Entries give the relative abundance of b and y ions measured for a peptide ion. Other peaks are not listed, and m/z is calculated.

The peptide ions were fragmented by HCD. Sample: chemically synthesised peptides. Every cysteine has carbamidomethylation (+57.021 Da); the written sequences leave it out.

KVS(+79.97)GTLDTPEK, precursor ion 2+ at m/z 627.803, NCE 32
147.1128 399 y1
228.1707 326 b2
276.1554 158 y2
373.2082 999 y3
395.1690 53 b3
474.2558 820 y4
553.2382 21 b5
589.2828 105 y5
666.3222 74 b6
702.3668 105 y6
781.3492 263 b7
803.4146 53 y7
860.4360 337 y8
882.3969 116 b8
1027.4343 189 y9
1108.4922 74 b10
1126.5028 21 y10

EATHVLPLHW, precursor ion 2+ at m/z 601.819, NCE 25
201.0870 50 b2
205.0972 200 y1
302.1347 20 b3
333.1921 20 y5^2
342.1561 420 y2
374.7030 20 b7^2
439.1936 200 b4
451.2558 340 y7^2
455.2401 20 y3
499.7745 999 b9^2
501.7796 260 y8^2
537.2982 110 y9^2
538.2620 370 b5
552.2929 460 y4
651.3461 410 b6
665.3770 440 y5
748.3988 30 b7
764.4454 230 y6
861.4828 539 b8
901.5043 80 y7
998.5418 100 b9
1002.5519 80 y8

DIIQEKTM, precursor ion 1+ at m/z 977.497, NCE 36
229.1183 999 b2
251.1060 120 y2
342.2024 649 b3
379.2010 450 y3
508.2436 190 y4
599.3035 220 b5
636.3021 100 y5
749.3862 80 y6
828.4462 270 b7

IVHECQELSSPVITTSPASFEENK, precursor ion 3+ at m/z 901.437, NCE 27
261.1557 50 y2
350.2187 30 b3
390.1983 50 y3
448.7002 40 b7^2
461.2193 160 y8^2
479.2613 30 b4
504.7353 60 y9^2
505.2422 100 b8^2
519.2409 70 y4
548.7582 30 b9^2
592.2742 60 b10^2
605.7830 20 y11^2
639.2919 20 b5
640.8006 110 b11^2
662.3250 30 y12^2
666.3093 80 y5
690.3348 210 b12^2
746.8768 120 b13^2
753.3414 120 y6
760.3856 120 y14^2
767.3505 60 b6
797.4007 120 b14^2
803.9016 20 y15^2
824.3785 60 y7
896.3931 200 b7
921.4312 999 y8
1008.4633 509 y9
1009.4772 420 b8
1096.5092 130 b9
1109.5110 390 y10
1183.5413 230 b10
1210.5586 470 y11
1280.5940 10 b11
1323.6427 190 y12
1379.6624 190 b12
1422.7111 30 y13
1492.7465 60 b13
1519.7639 50 y14

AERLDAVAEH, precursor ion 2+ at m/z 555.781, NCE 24
156.0768 999 y1
285.1194 166 y2
356.1565 166 y3
526.2620 83 y5
585.2991 166 b5
755.4046 166 b7
826.4418 250 b8
955.4843 833 b9

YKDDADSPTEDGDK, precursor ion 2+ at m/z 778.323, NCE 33
147.1128 100 y1
262.1397 70 y2
292.1656 420 b2
319.1612 380 y3
407.1925 190 b3
434.1881 240 y4
522.2195 130 b4
563.2308 150 y5
696.7917 599 y13^2
708.2835 210 b6
761.3312 460 y7
795.3156 140 b7
848.3632 589 y8
963.3901 320 y9
1034.4272 350 y10
1149.4542 270 y11
1237.4855 80 b11
1264.4812 999 y12
1409.5339 60 b13

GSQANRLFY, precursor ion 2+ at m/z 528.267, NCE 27
145.0608 120 b2
182.0812 699 y1
273.1194 100 b3
307.6539 50 b6^2
329.1496 470 y2
344.1565 80 b4
356.6925 10 y5^2
364.1959 90 b7^2
437.7301 100 b8^2
442.2336 10 y3
456.2403 100 y7^2
499.7563 20 y8^2
598.3348 80 y4
614.3005 240 b6
712.3777 500 y5
727.3846 629 b7
783.4148 999 y6
874.4530 669 b8
911.4734 220 y7

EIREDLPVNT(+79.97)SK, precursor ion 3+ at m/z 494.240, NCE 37
147.1128 140 y1
234.1448 100 y2
243.1339 40 b2
363.1651 50 y6^2
399.2350 30 b3
528.2776 10 b4
529.2018 70 y4
628.2702 60 y5
643.3046 999 b5
725.3229 150 y6
756.3887 260 b6

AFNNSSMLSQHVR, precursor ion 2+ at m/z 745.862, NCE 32
175.1190 370 y1
219.1128 308 b2
274.1874 259 y2
333.1557 160 b3
370.2141 25 y6^2
411.2463 321 y3
447.1987 86 b4
479.2504 25 y8^2
522.7664 25 y9^2
534.2307 86 b5
539.3049 259 y4
579.7878 74 y10^2
626.3369 999 y5
636.8093 210 y11^2
710.3435 99 y12^2
739.4210 728 y6
752.3032 25 b7
870.4614 604 y7
957.4935 962 y8
1044.5255 728 y9
1158.5684 444 y10
1217.5367 37 b11
1272.6113 296 y11
1316.6052 25 b12

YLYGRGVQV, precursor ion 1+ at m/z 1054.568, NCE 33
246.1448 340 y2
277.1547 749 b2
497.2395 190 b4
615.3573 210 y6
653.3406 999 b5
809.4304 290 b7
937.4890 410 b8

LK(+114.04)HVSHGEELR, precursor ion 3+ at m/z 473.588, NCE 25
175.1190 60 y1
288.2030 70 y2
356.2292 120 b2
370.6879 240 y6^2
408.7274 190 b6^2
414.2039 190 y7^2
417.2456 50 y3
437.2381 50 b7^2
463.7382 130 y8^2
493.2881 90 b3
501.7594 60 b8^2
532.2676 999 y9^2
546.2882 60 y4
566.2807 50 b9^2
592.3566 70 b4
603.3097 410 y5
653.3365 440 y10^2
679.3886 70 b5
740.3686 120 y6
827.4006 170 y7

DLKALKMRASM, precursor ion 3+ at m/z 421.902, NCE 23
150.0583 182 y1
229.1183 91 b2
362.1856 91 y6^2
454.2462 363 y8^2
518.2937 999 y9^2
541.3344 91 b5
557.8237 182 b10^2
595.2690 273 y5